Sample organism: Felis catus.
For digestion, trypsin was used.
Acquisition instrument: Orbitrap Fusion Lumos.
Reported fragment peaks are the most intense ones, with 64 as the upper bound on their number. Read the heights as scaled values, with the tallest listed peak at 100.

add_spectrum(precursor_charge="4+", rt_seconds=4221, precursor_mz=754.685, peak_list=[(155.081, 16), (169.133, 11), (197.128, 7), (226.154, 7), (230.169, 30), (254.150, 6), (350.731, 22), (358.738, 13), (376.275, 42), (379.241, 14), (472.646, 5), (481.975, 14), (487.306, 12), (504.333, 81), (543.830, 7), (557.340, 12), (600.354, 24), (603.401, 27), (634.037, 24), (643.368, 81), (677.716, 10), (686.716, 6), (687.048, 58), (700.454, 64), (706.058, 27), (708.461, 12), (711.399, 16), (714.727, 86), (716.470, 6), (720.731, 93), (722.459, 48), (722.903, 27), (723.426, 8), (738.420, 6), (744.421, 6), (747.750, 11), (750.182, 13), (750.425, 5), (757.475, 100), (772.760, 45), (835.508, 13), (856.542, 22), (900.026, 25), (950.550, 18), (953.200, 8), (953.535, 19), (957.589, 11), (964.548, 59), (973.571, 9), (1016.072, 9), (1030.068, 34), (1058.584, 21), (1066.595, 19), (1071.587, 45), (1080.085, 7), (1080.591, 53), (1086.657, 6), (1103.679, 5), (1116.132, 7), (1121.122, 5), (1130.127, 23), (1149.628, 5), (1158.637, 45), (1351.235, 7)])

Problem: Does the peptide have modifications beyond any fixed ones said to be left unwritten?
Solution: Modified: yes (a TMT 6/10/11-plex tag on the N-terminus, a TMT 6/10/11-plex tag on K1, a TMT 6/10/11-plex tag on K7 and a TMT 6/10/11-plex tag on K19).

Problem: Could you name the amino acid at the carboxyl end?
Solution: Lysine, written K.

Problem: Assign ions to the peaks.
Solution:
  376.275 y1 +K[TMT6plex]
  504.333 y2 +Q
  603.401 y3 +V
  700.454 y4 +P
  350.731 y4²⁺
  757.475 y5 +G
  379.241 y5²⁺
  856.542 y6 +V
  957.589 y7 +T
  716.470 b2 +[TMT6plex]-K[TMT6plex]E
  358.738 b2²⁺
  973.571 b5 +AGE
  1086.657 b6 +L
  543.830 b6²⁺
  722.459 b7²⁺ +K[TMT6plex]
  481.975 b7³⁺
  835.508 b9²⁺ +PE
  557.340 b9³⁺
  900.026 b10²⁺ +E
  600.354 b10³⁺
  964.548 b11²⁺ +E
  643.368 b11³⁺
  1030.068 b12²⁺ +M
  687.048 b12³⁺
  1080.591 b13²⁺ +T
  720.731 b13³⁺
  1130.127 b14²⁺ +V
  1158.637 b15²⁺ +G
  772.760 b15³⁺
  487.306 y2-NH3
  1121.122 b14-H2O²⁺
  1149.628 b15-H2O²⁺
  750.182 precursor-H2O⁴⁺
  750.425 precursor-NH3⁴⁺
  155.081 int. GP
  169.133 int. PV-CO
  197.128 int. PV
  254.150 int. VGP
  230.169 intact tag

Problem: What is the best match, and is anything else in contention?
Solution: [TMT6plex]-K[TMT6plex]EAGELK[TMT6plex]PEEEMTVGPVQK[TMT6plex] (near certain, 99%)

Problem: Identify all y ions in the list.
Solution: y1, y2, y3, y4, y5, y6 and y7.